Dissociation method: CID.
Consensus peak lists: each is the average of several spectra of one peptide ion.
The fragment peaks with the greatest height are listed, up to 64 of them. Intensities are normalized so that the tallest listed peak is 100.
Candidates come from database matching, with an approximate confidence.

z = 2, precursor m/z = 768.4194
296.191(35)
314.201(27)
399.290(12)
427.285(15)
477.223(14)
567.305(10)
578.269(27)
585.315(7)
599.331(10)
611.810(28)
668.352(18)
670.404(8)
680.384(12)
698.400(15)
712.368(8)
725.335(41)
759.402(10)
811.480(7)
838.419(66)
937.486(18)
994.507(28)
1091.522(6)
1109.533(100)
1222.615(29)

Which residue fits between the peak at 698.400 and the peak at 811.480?
Gap 113.080: leucine or isoleucine (L/I), residue mass 113.084.

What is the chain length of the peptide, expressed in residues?
It has 15 residues.

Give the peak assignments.
1109.533 = y11, 838.419 = y8, 725.335 = y7, 296.191 = b3-H2O, 1222.615 = y12, 994.507 = y10, 611.810 = y12++, 314.201 = b3, 578.269 = y6, 937.486 = y9, 668.352 = y13++, 698.400 = b7, 427.285 = b4, 477.223 = y5, 680.384 = b7-H2O, 399.290 = a4, 759.402 = p-H2O++, 599.331 = b6, 670.404 = a7, 811.480 = b8, 1091.522 = y11-H2O

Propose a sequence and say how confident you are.
LSLLN[Deamidated]GVLFTGGSEK - secure, 99%

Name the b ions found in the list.
b3, b4, b6, b7 and b8.

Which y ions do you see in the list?
y5, y6, y7, y8, y9, y10, y11, y12 and y13.

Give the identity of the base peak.
The m/z 1109.533 peak is y11, meaning the last 11 residues (NGVLFTGGSEK), charge 1+.

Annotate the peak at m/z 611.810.
The peak at m/z 611.810 comes from y12++, that is, the last 12 residues (LNGVLFTGGSEK), charge 2+.